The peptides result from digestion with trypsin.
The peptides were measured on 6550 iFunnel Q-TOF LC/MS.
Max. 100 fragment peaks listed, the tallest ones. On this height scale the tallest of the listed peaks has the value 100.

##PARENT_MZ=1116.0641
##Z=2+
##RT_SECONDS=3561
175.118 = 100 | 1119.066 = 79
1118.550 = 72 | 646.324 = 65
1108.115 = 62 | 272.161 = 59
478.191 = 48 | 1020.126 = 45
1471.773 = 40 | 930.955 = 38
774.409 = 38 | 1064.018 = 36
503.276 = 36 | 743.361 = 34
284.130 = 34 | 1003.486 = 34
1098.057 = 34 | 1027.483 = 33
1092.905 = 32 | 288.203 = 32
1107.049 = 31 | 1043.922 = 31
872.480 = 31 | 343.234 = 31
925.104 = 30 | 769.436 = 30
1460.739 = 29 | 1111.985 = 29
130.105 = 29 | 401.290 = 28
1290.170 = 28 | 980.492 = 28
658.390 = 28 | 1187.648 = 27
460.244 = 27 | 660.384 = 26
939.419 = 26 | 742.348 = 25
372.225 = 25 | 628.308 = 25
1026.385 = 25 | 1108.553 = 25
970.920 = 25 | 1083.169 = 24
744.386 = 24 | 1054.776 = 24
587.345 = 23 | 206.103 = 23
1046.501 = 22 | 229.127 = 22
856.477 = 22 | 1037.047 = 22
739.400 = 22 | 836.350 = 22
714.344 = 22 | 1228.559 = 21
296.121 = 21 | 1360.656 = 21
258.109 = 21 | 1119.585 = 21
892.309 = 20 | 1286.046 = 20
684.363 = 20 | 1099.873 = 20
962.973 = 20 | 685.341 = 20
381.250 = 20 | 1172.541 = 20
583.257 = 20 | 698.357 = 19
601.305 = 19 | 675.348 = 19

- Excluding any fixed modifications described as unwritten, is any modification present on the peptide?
  No.

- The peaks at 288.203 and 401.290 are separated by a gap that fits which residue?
  Taking the difference yields 113.087, in agreement with leucine or isoleucine (L/I), residue mass 113.084.

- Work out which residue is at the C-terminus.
  Arginine, written R.

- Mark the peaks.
  175.12: y1 | 258.11: internal-DAA | 272.16: b3 | 288.20: y2 | 401.29: y3 | 587.35: y5 | 628.31: b7-H2O | 646.32: b7 | 658.39: y6 | 685.34: b8-H2O | 742.35: b9-H2O | 872.48: y8 | 930.96: y19++ | 980.49: y20++ | 1027.48: b12-H2O | 1037.05: y21++ | 1107.05: p-H2O++ | 1228.56: b14-H2O | 1471.77: y14

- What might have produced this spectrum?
  #1 TGLVMGSGGPSTSNLVDAADILR (99%)

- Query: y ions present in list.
  y1, y2, y3, y5, y6, y8, y14, y19, y20 and y21.

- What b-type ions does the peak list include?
  b3 and b7.

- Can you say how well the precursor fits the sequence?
  We calculate m/z 1116.0704, so the error is -5.7 ppm.